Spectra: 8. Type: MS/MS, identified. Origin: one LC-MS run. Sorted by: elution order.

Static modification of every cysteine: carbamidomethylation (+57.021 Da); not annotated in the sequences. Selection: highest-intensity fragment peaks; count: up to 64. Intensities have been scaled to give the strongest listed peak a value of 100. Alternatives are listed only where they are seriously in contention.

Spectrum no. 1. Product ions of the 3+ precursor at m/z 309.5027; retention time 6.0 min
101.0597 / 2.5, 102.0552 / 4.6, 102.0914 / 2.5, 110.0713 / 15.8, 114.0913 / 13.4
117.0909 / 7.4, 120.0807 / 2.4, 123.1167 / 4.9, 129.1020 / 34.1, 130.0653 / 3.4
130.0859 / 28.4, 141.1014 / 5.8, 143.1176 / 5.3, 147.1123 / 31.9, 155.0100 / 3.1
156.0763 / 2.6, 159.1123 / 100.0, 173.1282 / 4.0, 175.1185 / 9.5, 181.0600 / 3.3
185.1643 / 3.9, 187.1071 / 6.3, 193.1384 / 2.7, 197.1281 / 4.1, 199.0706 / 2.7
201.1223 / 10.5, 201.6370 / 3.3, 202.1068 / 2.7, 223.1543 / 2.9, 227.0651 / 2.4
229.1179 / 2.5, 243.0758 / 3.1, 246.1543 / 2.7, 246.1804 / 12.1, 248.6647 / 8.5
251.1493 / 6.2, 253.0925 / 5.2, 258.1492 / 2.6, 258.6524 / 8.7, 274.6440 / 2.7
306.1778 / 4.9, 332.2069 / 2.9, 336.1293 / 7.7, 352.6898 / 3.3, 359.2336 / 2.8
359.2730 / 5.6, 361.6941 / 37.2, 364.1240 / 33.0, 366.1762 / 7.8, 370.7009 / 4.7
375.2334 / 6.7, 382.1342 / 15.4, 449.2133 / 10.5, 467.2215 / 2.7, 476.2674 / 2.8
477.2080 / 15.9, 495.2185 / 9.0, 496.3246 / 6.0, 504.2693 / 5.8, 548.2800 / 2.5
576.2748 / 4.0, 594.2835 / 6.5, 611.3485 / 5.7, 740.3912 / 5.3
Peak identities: {"147.11": "y1 +K", "246.18": "y2 +V", "496.32": "y4 +HL", "248.66": "y4++", "611.35": "y5 +D", "306.18": "y5++", "740.39": "y6 +E", "370.70": "y6++", "187.11": "b2 +SV", "129.10": "y1-H2O", "130.09": "y1-NH3", "361.69": "y6-H2O++", "159.11": "a2", "201.12": "internal VE-CO", "223.15": "internal HL-CO", "229.12": "internal VE", "251.15": "internal HL", "253.09": "internal DH", "364.12": "internal EDH-H2O", "366.18": "internal DHL", "382.13": "internal EDH", "495.22": "internal EDHL", "102.06": "E immonium", "110.07": "H immonium"}
Candidate: SVEDHLVK (prob. 98%)
Mods: none
Calculated monoisotopic mass: 925.4869 Da
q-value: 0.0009
From protein: Talin-A (talA, P0CE95)
Residues: 1294-1301
Neutral mass: 925.486 Da

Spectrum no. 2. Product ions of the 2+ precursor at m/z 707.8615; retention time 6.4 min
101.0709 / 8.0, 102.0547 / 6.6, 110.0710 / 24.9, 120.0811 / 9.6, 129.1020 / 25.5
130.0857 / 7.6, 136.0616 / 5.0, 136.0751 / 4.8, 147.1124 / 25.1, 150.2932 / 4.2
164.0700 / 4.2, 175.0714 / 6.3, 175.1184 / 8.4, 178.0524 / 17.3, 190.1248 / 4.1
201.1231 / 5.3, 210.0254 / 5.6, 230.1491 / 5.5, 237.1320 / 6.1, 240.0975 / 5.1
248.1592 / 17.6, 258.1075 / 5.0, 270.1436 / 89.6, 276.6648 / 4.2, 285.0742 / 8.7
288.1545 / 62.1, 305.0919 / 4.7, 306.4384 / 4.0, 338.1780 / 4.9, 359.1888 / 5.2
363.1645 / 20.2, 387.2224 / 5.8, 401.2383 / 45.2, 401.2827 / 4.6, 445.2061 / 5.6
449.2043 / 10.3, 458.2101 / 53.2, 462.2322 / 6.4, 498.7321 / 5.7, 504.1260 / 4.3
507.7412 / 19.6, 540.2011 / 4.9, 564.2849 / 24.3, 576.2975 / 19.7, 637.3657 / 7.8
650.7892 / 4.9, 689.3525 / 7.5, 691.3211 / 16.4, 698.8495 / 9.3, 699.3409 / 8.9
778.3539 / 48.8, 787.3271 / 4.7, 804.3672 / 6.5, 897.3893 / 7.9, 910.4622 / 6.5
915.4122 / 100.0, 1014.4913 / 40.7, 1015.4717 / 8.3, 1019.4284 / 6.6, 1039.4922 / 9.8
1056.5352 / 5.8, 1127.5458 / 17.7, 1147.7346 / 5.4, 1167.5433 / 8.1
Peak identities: {"147.11": "y1 +K", "248.16": "y2 +T", "576.30": "y5 +AEQ", "691.32": "y6 +D", "778.35": "y7 +S", "915.41": "y8 +H", "458.21": "y8++", "1014.49": "y9 +V", "507.74": "y9++", "564.28": "y10++ +L", "175.07": "b2 +SS", "288.15": "b3 +L", "401.24": "b4 +L", "637.37": "b6 +VH", "910.46": "b9 +SDA", "1039.49": "b10 +E", "129.10": "y1-H2O", "130.09": "y1-NH3", "230.15": "y2-H2O", "359.19": "y3-NH3", "449.20": "y8-H2O++", "498.73": "y9-H2O++", "270.14": "b3-H2O", "698.85": "parent-H2O++", "699.34": "parent-NH3++", "201.12": "internal SL", "237.13": "internal VH", "240.10": "internal EQ-H2O", "258.11": "internal EQ", "101.07": "Q immonium", "102.05": "E immonium", "110.07": "H immonium"}
Candidate: SSLLVHSDAEQTK (prob. 99%)
Mods: none
Calculated monoisotopic mass: 1413.7100 Da
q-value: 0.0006
From protein: Myosin-I heavy chain (myoI, Q9U1M8)
Residues: 1162-1174
Neutral mass: 1413.708 Da

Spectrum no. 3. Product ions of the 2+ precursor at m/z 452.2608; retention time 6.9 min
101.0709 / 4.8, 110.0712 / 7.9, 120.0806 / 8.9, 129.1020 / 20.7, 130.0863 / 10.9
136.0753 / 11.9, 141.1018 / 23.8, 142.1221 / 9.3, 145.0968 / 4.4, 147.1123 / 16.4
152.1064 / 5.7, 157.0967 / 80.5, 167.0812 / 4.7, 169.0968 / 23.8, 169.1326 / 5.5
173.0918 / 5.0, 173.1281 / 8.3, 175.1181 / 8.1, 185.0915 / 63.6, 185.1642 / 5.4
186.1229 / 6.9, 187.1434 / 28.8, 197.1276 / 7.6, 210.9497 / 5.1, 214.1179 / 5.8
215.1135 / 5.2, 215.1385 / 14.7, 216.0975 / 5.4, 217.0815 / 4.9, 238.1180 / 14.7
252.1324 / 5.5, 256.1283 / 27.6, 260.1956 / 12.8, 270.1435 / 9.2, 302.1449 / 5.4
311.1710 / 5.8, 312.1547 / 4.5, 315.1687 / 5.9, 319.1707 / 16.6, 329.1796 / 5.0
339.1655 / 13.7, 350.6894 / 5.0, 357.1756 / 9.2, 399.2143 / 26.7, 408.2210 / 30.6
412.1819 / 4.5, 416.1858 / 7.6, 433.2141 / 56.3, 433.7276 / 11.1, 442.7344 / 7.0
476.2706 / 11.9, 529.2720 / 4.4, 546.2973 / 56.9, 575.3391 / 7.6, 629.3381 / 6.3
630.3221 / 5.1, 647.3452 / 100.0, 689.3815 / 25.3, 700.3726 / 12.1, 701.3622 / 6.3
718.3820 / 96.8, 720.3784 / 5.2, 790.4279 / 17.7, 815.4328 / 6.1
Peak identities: {"147.11": "y1 +K", "260.20": "y2 +I", "476.27": "y4 +SE", "575.34": "y5 +V", "689.38": "y6 +N", "790.43": "y7 +T", "215.14": "b2 +LT", "329.18": "b3 +N", "129.10": "y1-H2O", "130.09": "y1-NH3", "197.13": "b2-H2O", "311.17": "b3-H2O", "312.15": "b3-NH3", "187.14": "a2"}
Candidate: LTNVSEIK (prob. 99%)
Mods: none
Calculated monoisotopic mass: 902.5073 Da
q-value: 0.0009
From protein: Uncharacterized protein (DDB_G0282639, Q54S71)
Residues: 373-380
Neutral mass: 902.507 Da

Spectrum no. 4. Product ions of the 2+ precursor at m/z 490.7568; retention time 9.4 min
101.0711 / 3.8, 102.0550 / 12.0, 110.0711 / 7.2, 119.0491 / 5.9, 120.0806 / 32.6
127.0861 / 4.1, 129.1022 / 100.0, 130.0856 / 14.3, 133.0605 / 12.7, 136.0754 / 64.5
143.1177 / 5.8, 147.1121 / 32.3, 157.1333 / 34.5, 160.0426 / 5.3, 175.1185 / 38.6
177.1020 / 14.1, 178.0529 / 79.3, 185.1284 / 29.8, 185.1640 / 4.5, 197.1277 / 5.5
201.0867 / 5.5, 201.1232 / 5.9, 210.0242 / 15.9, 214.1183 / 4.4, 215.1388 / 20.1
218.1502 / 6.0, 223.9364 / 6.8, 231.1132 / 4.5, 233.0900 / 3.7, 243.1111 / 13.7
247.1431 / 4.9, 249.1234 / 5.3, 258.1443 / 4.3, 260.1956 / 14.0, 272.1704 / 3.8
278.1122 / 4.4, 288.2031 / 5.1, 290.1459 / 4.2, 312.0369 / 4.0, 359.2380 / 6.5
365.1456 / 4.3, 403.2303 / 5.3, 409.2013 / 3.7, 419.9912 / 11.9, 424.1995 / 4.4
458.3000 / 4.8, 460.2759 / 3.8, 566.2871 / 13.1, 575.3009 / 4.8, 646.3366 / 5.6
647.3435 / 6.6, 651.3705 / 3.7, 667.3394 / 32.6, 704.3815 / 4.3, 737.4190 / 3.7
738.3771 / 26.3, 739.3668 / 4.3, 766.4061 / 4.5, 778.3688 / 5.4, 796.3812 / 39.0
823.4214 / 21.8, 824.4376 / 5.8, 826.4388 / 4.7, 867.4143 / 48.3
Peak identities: {"175.12": "y1 +R", "290.15": "y2 +D", "403.23": "y3 +L", "566.29": "y4 +Y", "667.34": "y5 +T", "796.38": "y6 +E", "867.41": "y7 +A", "185.13": "b2 +IA", "778.37": "y6-H2O", "157.13": "a2", "102.06": "E immonium", "136.08": "Y immonium"}
Candidate: IAETYLDR (prob. 99%)
Mods: none
Calculated monoisotopic mass: 979.4975 Da
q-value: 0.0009
From protein: Uncharacterized protein (DDB_G0292230, Q54DJ7)
Residues: 1695-1702
Neutral mass: 979.499 Da

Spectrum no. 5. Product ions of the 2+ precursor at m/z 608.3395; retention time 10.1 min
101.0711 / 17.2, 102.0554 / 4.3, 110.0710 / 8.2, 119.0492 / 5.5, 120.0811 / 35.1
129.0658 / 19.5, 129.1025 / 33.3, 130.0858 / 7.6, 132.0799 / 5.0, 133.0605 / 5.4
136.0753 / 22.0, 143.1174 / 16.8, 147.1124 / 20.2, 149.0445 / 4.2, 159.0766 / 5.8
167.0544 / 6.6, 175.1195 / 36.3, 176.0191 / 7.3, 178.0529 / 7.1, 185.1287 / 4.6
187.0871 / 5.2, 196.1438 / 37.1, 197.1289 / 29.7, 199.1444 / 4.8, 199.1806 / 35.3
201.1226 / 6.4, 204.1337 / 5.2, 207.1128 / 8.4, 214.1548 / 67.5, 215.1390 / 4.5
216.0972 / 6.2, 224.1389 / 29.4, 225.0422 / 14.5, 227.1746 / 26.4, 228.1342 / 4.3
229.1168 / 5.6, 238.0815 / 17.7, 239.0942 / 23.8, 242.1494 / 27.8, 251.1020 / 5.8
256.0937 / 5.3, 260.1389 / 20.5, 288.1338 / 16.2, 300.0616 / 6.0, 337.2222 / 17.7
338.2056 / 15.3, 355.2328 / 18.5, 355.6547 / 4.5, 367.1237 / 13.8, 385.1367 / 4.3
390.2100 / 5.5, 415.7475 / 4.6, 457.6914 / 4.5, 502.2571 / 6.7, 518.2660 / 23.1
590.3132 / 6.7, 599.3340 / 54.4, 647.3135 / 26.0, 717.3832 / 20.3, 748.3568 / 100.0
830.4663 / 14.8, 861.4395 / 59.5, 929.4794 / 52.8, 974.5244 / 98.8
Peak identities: {"175.12": "y1 +R", "390.21": "y4 +SAG", "518.27": "y5 +Q", "647.31": "y6 +E", "748.36": "y7 +T", "861.44": "y8 +L", "974.52": "y9 +L", "242.15": "b2 +QI", "355.23": "b3 +L", "224.14": "b2-H2O", "337.22": "b3-H2O", "338.21": "b3-NH3", "101.07": "a1", "214.15": "a2", "599.33": "parent-H2O++", "129.07": "internal AG", "159.08": "internal SA", "197.13": "internal LT-H2O", "199.18": "internal IL-CO", "215.14": "internal LT", "216.10": "internal QS", "227.17": "internal IL", "102.06": "E immonium"}
Candidate: QILLTEQSAGR (prob. 99%)
Mods: none
Calculated monoisotopic mass: 1214.6619 Da
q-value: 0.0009
From protein: Alpha amylase domain-containing protein (gtr2, Q75JH8)
Residues: 950-960
Neutral mass: 1214.664 Da

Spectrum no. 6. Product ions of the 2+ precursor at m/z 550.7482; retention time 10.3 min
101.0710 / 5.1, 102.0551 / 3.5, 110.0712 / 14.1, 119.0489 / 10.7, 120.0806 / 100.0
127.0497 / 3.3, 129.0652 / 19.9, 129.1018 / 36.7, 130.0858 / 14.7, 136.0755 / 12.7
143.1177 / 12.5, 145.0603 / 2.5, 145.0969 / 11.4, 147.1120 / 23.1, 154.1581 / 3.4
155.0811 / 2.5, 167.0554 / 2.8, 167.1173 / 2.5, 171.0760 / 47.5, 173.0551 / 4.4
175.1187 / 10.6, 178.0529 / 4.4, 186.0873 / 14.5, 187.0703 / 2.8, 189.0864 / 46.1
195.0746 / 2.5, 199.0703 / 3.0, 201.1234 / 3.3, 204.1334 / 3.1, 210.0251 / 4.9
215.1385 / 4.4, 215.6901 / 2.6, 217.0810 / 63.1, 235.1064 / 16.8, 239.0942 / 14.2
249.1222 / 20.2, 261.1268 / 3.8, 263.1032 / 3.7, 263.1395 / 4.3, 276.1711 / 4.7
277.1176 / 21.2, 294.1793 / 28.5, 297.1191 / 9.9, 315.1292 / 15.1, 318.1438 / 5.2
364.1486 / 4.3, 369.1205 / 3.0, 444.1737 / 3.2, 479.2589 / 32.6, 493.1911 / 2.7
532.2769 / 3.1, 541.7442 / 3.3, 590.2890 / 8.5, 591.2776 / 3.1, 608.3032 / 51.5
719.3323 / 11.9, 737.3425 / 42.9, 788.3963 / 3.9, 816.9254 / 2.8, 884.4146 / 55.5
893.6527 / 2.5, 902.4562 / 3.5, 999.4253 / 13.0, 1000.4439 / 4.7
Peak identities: {"147.11": "y1 +K", "294.18": "y2 +F", "479.26": "y4 +GQ", "608.30": "y5 +E", "737.34": "y6 +E", "884.41": "y7 +F", "217.08": "b2 +TD", "364.15": "b3 +F", "493.19": "b4 +E", "129.10": "y1-H2O", "130.09": "y1-NH3", "276.17": "y2-H2O", "590.29": "y5-H2O", "591.28": "y5-NH3", "719.33": "y6-H2O", "199.07": "b2-H2O", "189.09": "a2", "541.74": "parent-H2O++", "186.09": "internal GQ", "187.07": "internal EG", "235.11": "internal DF-CO", "249.12": "internal FE-CO", "263.10": "internal DF", "277.12": "internal FE", "297.12": "internal EGQ-H2O", "315.13": "internal EGQ", "444.17": "internal EEGQ", "101.07": "Q immonium", "102.06": "E immonium", "120.08": "F immonium"}
Candidate: TDFEEGQFK (prob. 99%)
Mods: none
Calculated monoisotopic mass: 1099.4822 Da
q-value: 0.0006
From protein: Eukaryotic translation initiation factor 4 gamma (eif4g, Q553R3)
Residues: 913-921
Neutral mass: 1099.482 Da

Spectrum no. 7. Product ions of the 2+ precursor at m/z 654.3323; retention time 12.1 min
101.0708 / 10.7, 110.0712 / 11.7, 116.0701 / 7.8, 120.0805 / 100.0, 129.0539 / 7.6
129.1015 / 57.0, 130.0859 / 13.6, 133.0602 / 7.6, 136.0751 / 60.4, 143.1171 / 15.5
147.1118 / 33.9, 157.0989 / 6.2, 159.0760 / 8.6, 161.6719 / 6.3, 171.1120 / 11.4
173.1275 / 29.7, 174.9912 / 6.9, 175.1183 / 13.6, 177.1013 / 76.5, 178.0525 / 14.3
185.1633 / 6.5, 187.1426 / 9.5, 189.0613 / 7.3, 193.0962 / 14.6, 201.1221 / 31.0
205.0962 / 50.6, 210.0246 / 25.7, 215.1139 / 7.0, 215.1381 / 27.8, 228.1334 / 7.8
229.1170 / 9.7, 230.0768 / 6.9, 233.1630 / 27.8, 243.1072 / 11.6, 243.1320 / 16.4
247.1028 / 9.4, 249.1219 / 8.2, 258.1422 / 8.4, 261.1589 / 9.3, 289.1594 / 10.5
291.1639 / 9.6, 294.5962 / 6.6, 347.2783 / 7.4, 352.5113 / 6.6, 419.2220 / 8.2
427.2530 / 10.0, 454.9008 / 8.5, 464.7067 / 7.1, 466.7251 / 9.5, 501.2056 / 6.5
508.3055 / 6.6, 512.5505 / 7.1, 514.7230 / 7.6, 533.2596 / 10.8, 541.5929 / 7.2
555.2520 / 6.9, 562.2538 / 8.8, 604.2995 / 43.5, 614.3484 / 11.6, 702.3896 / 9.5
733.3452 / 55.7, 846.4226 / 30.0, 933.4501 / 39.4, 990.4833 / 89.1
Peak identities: {"147.11": "y1 +K", "291.16": "y3 +GS", "419.22": "y4 +Q", "533.26": "y5 +N", "604.30": "y6 +A", "733.35": "y7 +E", "846.42": "y8 +I", "933.45": "y9 +S", "990.48": "y10 +G", "205.10": "b2 +GF", "129.10": "y1-H2O", "130.09": "y1-NH3", "177.10": "a2", "143.12": "internal LG-CO", "171.11": "internal LG", "173.13": "internal SI-CO", "201.12": "internal SI", "215.11": "internal NQ-CO", "215.14": "internal IE-CO", "233.16": "internal FL-CO", "243.11": "internal NQ", "243.13": "internal IE", "258.14": "internal LGS", "261.16": "internal FL", "101.07": "Q immonium", "120.08": "F immonium"}
Candidate: GFLGSIEANQGSK (prob. 99%)
Mods: none
Calculated monoisotopic mass: 1306.6517 Da
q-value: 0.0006
From protein: Probable DNA topoisomerase 2 (top2, Q55BP5)
Residues: 950-962
Neutral mass: 1306.650 Da

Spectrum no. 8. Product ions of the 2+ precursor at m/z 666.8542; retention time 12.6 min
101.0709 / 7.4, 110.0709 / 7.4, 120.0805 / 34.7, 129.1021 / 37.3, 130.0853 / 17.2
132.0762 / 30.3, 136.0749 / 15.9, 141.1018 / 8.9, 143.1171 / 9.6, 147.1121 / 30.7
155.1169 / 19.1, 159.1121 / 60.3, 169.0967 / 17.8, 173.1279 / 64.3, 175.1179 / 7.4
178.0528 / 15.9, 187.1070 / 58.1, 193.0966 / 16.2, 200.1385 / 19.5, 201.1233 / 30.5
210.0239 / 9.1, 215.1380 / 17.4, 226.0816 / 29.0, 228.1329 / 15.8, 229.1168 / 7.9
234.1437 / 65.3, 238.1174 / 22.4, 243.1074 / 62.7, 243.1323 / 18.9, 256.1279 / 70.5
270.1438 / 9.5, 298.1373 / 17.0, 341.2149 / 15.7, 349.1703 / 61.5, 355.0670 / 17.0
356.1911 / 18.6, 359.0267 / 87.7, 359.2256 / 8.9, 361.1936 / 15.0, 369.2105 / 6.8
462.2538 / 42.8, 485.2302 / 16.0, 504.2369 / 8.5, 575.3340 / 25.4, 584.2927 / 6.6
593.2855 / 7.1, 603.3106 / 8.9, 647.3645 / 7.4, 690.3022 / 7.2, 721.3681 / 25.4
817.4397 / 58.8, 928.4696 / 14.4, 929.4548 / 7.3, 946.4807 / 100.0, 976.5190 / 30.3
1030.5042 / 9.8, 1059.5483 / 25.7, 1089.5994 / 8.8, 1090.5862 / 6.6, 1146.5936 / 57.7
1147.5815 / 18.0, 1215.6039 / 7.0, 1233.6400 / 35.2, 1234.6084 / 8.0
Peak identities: {"147.11": "y1 +K", "234.14": "y2 +S", "349.17": "y3 +D", "462.25": "y4 +L", "575.33": "y5 +L", "817.44": "y7 +NQ", "946.48": "y8 +E", "1146.59": "y10 +SI", "187.11": "b2 +VS", "129.10": "y1-H2O", "130.09": "y1-NH3", "928.47": "y8-H2O", "929.45": "y8-NH3", "169.10": "b2-H2O", "256.13": "b3-H2O", "369.21": "b4-H2O", "159.11": "a2", "173.13": "internal SI-CO", "201.12": "internal SI", "215.14": "internal IE-CO", "229.12": "internal LD", "243.11": "internal NQ", "243.13": "internal IE", "356.19": "internal NQL", "485.23": "internal IENQ", "101.07": "Q immonium"}
Candidate: VSSIENQLLDSK (prob. 99%)
Mods: none
Calculated monoisotopic mass: 1331.6933 Da
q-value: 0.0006
Neutral mass: 1331.694 Da

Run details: Species listed for the study: Dictyostelium discoideum and Salmonella enterica subsp. enterica serovar Typhimurium str. 14028S. Recorded for this sample: fraction: gel slice 2. For digestion, trypsin was used. Instrument and fragmentation method: Q Exactive, HCD.